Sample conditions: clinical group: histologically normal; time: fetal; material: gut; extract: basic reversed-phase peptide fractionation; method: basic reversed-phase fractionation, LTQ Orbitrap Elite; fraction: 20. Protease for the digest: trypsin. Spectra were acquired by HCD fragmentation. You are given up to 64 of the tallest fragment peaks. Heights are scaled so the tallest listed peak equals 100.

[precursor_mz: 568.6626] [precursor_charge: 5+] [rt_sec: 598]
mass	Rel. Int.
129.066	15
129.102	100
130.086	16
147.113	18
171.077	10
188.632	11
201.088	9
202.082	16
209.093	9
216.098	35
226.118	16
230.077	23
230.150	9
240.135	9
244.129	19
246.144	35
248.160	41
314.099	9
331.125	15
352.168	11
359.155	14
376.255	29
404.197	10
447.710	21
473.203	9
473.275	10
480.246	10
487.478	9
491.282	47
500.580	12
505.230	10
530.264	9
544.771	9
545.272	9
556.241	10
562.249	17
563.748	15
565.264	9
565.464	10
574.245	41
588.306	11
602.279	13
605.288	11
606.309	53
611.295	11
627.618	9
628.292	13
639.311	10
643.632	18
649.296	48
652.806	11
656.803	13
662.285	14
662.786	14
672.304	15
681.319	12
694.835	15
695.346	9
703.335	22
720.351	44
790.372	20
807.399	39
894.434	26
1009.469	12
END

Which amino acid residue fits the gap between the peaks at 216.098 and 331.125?
Gap 115.027: aspartate (D), residue mass 115.027.

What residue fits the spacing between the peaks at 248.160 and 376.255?
Delta = 128.095; match: lysine (K) (residue mass 128.095).

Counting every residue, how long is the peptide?
It contains 25 residues.

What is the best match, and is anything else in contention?
* TNDKDEKKEDGKQAENDSSNDDKTK - 99%

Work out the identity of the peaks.
ion	m/z
y1+	147.113
y2+	248.160
y3+	376.255
y3++	188.632
y4+	491.282
y4++	246.144
y5+	606.309
y6+	720.351
y7++	404.197
y8++	447.710
y9++	505.230
y10++	562.249
y12++	662.285
y14++	790.372
b2+	216.098
b3+	331.125
b5+	574.245
b8++	480.246
b9++	544.771
b10++	602.279
b12++	694.835
b17+++	649.296
y1-H2O+	129.102
y1-NH3+	130.086
y2-H2O+	230.150
y4-H2O+	473.275
y6-NH3++	352.168
b3-NH3+	314.099
b5-H2O+	556.241
AE internal	201.088
SN internal	202.082
ND internal	230.077
DK internal	244.129
DKD internal	359.155
b9++ iso1	545.272
y12++ iso1	662.786

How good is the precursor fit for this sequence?
We calculate m/z 568.6623, so the error is +0.5 ppm.